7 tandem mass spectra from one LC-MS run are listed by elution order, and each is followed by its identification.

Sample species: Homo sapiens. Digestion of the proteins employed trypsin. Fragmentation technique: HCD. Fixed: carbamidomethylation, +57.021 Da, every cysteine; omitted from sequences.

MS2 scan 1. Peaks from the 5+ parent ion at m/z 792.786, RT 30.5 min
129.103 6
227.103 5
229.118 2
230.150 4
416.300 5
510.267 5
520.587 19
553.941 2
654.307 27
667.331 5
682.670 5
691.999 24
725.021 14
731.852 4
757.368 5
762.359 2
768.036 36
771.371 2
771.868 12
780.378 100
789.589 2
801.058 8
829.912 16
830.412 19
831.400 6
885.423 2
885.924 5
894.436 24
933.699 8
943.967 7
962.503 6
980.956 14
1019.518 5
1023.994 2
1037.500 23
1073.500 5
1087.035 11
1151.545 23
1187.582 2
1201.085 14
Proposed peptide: TKKGSSGSGSDSPHRTSTSDLVEVPEEANGPGGGYDLRK
Estimated confidence: 0.90
Chemical formula: C163H263N51O64
Peak labels: 780.378: y15(2+), 768.036: b23(3+), 654.307: b20(3+), 894.436: y17(2+), 691.999: b21(3+), 1151.545: b23(2+), 1037.500: b21(2+), 520.587: y15(3+), 830.412: y16(2+) M+1, 829.912: y16(2+), 980.956: b20(2+), 1201.085: b24(2+), 725.021: b22(3+), 771.868: y15-NH3(2+), 1087.035: b22(2+), 801.058: b24(3+), 943.967: y18(2+), 962.503: y9, 129.103: y1-H2O, 667.331: y13(2+), 416.300: y3, 885.924: y17-NH3(2+), 227.103: PE internal, 1019.518: y10, 510.267: y10(2+), 731.852: y14(2+), 230.150: b2, 1187.582: y12-NH3, 771.371: y15-H2O(2+), 885.423: y17-H2O(2+), 229.118: DL internal

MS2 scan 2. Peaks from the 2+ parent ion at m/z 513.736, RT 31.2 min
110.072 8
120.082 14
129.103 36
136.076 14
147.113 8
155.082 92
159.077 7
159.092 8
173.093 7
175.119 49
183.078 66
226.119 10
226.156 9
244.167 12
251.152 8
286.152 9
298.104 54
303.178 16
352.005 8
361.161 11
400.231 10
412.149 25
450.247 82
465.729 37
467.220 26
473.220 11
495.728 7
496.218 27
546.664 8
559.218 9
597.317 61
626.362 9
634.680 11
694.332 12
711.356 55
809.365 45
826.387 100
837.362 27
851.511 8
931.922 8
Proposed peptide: [Acetyl]-SADNFFQR
Estimated confidence: 0.99
Chemical formula: C45H63N13O15
Peak labels: 826.387: y6, 450.247: y3, 183.078: b2-H2O, 597.317: y4, 711.356: y5, 298.104: b3-H2O, 175.119: y1, 809.365: y6-NH3, 412.149: b4-H2O, 303.178: y2, 120.082: Imm-F, 694.332: y5-NH3, 559.218: b5-H2O, 286.152: y2-NH3, 173.093: a2

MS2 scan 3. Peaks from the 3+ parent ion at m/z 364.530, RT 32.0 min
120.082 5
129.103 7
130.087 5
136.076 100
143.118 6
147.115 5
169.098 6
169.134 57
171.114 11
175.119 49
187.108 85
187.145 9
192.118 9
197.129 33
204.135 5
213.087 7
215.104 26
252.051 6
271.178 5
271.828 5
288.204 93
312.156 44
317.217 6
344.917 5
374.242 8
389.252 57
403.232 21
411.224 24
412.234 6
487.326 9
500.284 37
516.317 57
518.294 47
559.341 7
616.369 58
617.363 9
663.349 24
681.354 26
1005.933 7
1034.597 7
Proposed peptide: VDPVYETLR
Estimated confidence: 0.99
Chemical formula: C49H78N12O16
Peak labels: 136.076: Imm-Y, 288.204: y2, 187.108: a2, 389.252: y3, 169.134: PV-CO internal, 175.119: y1, 518.294: y4, 312.156: b3, 500.284: y4-H2O, 197.129: PV internal, 215.104: b2, 681.354: y5, 411.224: b4, 663.349: y5-H2O, 213.087: DP internal, 271.178: y2-NH3

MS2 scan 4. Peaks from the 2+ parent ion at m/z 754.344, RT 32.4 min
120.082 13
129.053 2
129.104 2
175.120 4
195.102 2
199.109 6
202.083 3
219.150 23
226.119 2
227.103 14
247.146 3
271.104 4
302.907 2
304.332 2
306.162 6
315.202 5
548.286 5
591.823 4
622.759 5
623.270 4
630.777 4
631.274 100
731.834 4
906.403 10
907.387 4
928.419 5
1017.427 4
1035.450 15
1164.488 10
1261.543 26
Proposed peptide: FVPQ[Deamidated]ENEDLEMR
Estimated confidence: 0.99
Chemical formula: C64H98N16O24S
Peak labels: 631.274: y10(2+), 1261.543: y10, 219.150: a2, 1035.450: y8, 227.103: PQ[Deamidated] internal, 120.082: Imm-F, 906.403: y7, 1164.488: y9, 199.109: PQ[Deamidated]-CO internal, 306.162: y2, 548.286: y4, 622.759: y10-NH3(2+), 175.120: y1, 1017.427: y8-H2O, 247.146: b2

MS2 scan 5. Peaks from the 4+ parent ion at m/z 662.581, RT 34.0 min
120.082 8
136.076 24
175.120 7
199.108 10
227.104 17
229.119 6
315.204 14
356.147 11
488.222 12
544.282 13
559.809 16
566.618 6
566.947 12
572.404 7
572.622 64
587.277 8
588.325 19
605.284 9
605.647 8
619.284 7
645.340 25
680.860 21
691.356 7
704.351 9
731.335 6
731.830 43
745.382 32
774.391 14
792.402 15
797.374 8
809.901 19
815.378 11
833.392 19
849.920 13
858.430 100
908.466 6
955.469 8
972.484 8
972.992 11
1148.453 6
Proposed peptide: TSTSDLVEVPEEANGPGGGYDLRKR
Estimated confidence: 0.99
Chemical formula: C111H179N33O42
Peak labels: 858.430: y16(2+), 572.622: y16(3+), 745.382: y14(2+), 645.340: y12(2+), 136.076: Imm-Y, 680.860: y13(2+), 809.901: y15(2+), 588.325: y11(2+), 833.392: b8, 227.104: PE internal, 559.809: y10(2+), 849.920: y16-NH3(2+), 815.378: b8-H2O, 972.992: y18(2+) M+1, 356.147: PEE internal, 199.108: PE-CO internal, 704.351: b7, 605.284: b6, 972.484: y18(2+), 605.647: y17(3+), 587.277: b6-H2O, 175.120: y1, 572.404: y4, 229.119: DL internal

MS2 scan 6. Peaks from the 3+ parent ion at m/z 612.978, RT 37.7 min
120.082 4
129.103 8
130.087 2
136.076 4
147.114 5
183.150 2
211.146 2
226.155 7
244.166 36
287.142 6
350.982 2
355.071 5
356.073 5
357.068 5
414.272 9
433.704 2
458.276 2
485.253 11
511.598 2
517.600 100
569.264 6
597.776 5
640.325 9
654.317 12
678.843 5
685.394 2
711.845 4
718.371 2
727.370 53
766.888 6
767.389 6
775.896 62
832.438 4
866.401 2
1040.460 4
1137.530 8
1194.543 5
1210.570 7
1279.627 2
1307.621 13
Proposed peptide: [Acetyl]-MIPPSSPREDGVDGLPK
Estimated confidence: 0.99
Chemical formula: C79H129N21O27S
Peak labels: 517.600: y15(3+), 775.896: y15(2+), 727.370: y14(2+), 244.166: y2, 414.272: y4, 129.103: y1-H2O, 226.155: y2-H2O, 767.389: y15-NH3(2+), 766.888: y15-H2O(2+), 287.142: b2, 678.843: y13(2+), 147.114: y1, 832.438: y16(2+), 183.150: IP-CO internal, 685.394: y7, 130.087: y1-NH3, 718.371: y14-H2O(2+), 211.146: IP internal

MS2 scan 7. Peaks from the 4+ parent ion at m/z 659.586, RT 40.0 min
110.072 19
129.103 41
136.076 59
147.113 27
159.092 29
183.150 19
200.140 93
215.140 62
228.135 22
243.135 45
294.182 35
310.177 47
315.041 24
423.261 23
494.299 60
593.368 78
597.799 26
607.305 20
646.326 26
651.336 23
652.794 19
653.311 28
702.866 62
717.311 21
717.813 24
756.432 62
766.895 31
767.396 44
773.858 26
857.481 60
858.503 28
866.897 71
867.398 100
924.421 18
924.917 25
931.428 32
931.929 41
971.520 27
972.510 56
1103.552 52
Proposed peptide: NINHQGSLSKDPLQMN[Deamidated]TYVALYK
Estimated confidence: 0.98
Chemical formula: C116H183N31O37S
Peak labels: 200.140: a2, 593.368: y5, 756.432: y6, 702.866: b13(2+), 857.481: y7, 494.299: y4, 136.076: Imm-Y, 972.510: y8, 1103.552: y9, 310.177: y2, 767.396: b14(2+) M+1, 129.103: y1-H2O, 766.895: b14(2+), 147.113: y1, 646.326: b12(2+), 597.799: b11(2+), 423.261: y3, 228.135: b2, 110.072: Imm-H